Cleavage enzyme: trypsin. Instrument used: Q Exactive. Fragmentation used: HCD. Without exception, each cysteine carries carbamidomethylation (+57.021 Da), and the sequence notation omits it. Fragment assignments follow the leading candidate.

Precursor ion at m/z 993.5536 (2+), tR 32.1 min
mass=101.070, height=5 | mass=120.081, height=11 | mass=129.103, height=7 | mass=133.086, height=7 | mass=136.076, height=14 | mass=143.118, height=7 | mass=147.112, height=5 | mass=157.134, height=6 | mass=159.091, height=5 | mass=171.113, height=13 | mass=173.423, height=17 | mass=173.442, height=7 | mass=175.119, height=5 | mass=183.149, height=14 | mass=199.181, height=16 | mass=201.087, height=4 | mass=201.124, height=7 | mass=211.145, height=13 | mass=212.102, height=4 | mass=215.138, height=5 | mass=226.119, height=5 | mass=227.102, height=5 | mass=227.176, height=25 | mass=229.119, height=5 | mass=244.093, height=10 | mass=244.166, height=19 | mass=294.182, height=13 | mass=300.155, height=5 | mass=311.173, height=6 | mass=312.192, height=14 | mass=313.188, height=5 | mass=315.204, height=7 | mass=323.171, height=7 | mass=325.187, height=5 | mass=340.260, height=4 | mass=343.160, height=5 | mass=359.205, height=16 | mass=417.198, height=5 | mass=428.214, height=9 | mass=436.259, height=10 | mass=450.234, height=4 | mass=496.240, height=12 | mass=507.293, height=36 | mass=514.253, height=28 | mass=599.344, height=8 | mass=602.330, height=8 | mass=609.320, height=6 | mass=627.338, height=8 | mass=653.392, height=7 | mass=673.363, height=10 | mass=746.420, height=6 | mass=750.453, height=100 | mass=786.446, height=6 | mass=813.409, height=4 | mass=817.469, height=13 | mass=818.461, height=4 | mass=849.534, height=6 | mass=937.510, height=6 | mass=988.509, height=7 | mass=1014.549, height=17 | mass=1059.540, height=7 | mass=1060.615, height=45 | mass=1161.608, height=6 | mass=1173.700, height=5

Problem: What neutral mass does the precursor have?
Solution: 1985.093 Da, the result of (m/z minus 1.00728) times 2.

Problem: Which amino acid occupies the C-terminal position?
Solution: Lysine (K)

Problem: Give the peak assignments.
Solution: Q immonium (101.07); y1-H2O (129.10); a2 (143.12); y1 (147.11); b2 (171.11); y2 (244.17); internal VPP (294.18); b3 (300.16); internal PNV (311.17); internal PLT (312.19); internal QLA (313.19); y3 (315.20); internal PPQ (323.17); internal LPN (325.19); internal LTSD (417.20); internal PPQL (436.26); internal PPQLA (507.29); internal PLTSD (514.25); internal PLTSDL (627.34); y6 (653.39); y7 (750.45); y15-H2O++ (786.45); y10 (1060.62); y11 (1173.70)

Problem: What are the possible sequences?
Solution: VAEPLTSDLPNVPPQLAPK, 0.99

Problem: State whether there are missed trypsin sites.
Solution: No, none.